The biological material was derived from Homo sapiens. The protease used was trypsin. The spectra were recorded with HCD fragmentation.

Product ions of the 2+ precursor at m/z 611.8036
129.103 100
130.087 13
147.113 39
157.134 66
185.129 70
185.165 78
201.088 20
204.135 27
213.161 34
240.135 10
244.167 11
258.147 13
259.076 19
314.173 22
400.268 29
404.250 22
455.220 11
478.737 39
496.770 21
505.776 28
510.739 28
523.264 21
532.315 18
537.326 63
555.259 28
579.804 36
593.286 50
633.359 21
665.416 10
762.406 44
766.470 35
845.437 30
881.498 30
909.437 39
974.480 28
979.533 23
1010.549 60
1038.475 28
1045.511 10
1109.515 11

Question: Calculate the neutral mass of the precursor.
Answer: 1221.593 Da, where the mass equals 2 times (m/z − 1.00728).

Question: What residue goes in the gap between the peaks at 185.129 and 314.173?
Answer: That is a gap of 129.044, so it matches glutamate (E) (residue mass 129.043).

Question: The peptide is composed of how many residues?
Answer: Peptide length = 10 residues.

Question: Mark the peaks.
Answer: [(129.103, "y1-18"), (130.087, "y1-17"), (147.113, "y1"), (157.134, "a2"), (185.129, "b2"), (258.147, "y2-18"), (314.173, "b3"), (404.250, "y3"), (455.220, "y7^2"), (510.739, "y8-18^2"), (523.264, "y9-64^2"), (532.315, "y4"), (555.259, "y9^2"), (579.804, "prec-64^2"), (633.359, "y5"), (762.406, "y6"), (845.437, "y7-64"), (909.437, "y7"), (974.480, "y8-64"), (1038.475, "y8"), (1109.515, "y9")]

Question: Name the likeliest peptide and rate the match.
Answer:
1) IAEM[Oxidation]ETQKEK (confident)